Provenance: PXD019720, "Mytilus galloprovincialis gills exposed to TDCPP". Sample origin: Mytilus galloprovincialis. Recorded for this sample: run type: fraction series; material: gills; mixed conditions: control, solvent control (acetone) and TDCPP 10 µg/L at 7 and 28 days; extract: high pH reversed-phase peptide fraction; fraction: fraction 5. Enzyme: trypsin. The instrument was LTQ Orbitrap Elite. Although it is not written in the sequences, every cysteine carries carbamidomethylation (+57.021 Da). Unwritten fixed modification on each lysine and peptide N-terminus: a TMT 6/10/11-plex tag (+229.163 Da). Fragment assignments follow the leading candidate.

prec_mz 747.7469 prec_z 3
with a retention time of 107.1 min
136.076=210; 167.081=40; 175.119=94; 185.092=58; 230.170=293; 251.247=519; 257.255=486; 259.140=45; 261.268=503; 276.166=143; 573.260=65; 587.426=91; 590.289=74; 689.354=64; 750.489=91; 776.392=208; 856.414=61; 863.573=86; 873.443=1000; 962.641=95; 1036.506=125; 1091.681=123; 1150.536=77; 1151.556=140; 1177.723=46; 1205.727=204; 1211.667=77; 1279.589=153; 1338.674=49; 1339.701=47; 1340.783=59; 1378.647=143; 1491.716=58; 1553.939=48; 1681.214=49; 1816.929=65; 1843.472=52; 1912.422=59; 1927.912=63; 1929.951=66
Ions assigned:
mz,ion
175.119,y1 +R
276.166,y2 +T
590.289,y5 +NAE
689.354,y6 +V
776.392,y7 +S
873.443,y8 +P
1036.506,y9 +Y
1150.536,y10 +N
1279.589,y11 +E
1378.647,y12 +V
587.426,b1 +K
750.489,b2 +Y
863.573,b3 +L
962.641,b4 +V
1091.681,b5 +E
1205.727,b6 +N
259.140,y2-NH3
573.260,y5-NH3
856.414,y8-NH3
167.081,int(PS-H2O)
185.092,int(PS)
136.076,imm(Y)
230.170,intact tag
Assignment: KYLVENYPSVNAETR (99%)
Mods: only the fixed ones; Elemental formula: C95[13C]8H163N23[15N]2O30; Precursor error: -0.8 ppm; Cleavages seen: 12 of 14; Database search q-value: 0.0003; Organism: Mytilus galloprovincialis; Neutral mass: 2240.219 Da; Residues whose order the peaks leave open: N11-E13